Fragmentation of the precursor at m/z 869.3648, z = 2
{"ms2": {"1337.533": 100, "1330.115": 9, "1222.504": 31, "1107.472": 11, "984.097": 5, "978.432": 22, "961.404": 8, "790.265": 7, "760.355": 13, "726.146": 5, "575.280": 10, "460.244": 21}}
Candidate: ATDIDDEW[+31.9898]GQDGVER (fairly high, 90%)
Elemental formula: C70H104N20O32
Calculated monoisotopic mass: 1736.7126 Da
Intensity explained: 89%
Cleavages seen: 7 of 14
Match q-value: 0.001
Residues whose order the peaks leave open: A1-I4, G9-Q10, G12-R15
Annotation:
| m/z | ion |
|---|---|
| 460.244 | y(4) |
| 575.280 | y(5) |
| 760.355 | y(7) |
| 978.432 | y(8) |
| 1107.472 | y(9) |
| 1222.504 | y(10) |
| 1337.533 | y(11) |
| 961.404 | y(8)-17 |

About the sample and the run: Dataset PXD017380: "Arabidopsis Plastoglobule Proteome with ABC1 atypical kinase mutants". The biological source of the sample is Arabidopsis thaliana. Recorded for this sample: strain: Col-0; time: 2.5 weeks growth; medium: soil, 16 hour photoperiod. The proteins were cleaved with trypsin. Run on Q Exactive.